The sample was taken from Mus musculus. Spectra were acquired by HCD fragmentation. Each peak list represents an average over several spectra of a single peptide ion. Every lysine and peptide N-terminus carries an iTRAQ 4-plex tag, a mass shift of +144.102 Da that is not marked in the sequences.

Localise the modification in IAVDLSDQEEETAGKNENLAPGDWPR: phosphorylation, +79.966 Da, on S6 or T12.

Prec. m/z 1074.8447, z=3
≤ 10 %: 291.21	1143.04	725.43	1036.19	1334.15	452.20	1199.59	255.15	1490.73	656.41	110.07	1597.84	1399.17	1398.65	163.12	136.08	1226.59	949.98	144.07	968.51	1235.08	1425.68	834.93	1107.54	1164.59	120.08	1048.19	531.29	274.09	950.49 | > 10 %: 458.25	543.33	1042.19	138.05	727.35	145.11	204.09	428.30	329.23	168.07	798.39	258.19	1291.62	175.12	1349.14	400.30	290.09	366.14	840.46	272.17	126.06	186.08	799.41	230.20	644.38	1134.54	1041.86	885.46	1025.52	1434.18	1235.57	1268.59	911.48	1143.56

A modification at S6 accounts for y15²⁺ at 885.46, y16²⁺ at 949.98 and y19²⁺ at 1143.04, whereas one at T12 does not. The modification is on S6: IAVDLS(ph)DQEEETAGKNENLAPGDWPR.

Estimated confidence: almost certain, 99%
Fragment matches: 175.12 y1, 272.17 y2, 458.25 y3, 727.35 y6, 798.39 y7, 911.48 y8, 1025.52 y9, 1268.59 y11, 799.41 y13²⁺, 834.93 y14²⁺, 885.46 y15²⁺, 949.98 y16²⁺, 1143.04 y19²⁺, 258.19 b1, 329.23 b2, 428.30 b3, 543.33 b4, 656.41 b5, 255.15 y2-NH3, 1134.54 y19-NH3²⁺, 1235.08 y21-H3PO4²⁺, 1291.62 y22-H3PO4²⁺, 1349.14 y23-H3PO4²⁺, 1398.65 y24-H3PO4²⁺, 1434.18 y25-H3PO4²⁺, 725.43 b6-H3PO4, 840.46 b7-H3PO4, 968.51 b8-H3PO4, 1226.59 b10-H3PO4, 1107.54 b18-H3PO4²⁺, 1199.59 b20-H3PO4²⁺, 1334.15 b23-H3PO4²⁺, 230.20 a1, 400.30 a3, 1042.19 p-H3PO4³⁺, 145.11 intact tag, 950.49 y16²⁺ 13C, 1143.56 y19²⁺ 13C, 1235.57 y21-H3PO4²⁺ 13C, 1399.17 y24-H3PO4²⁺ 13C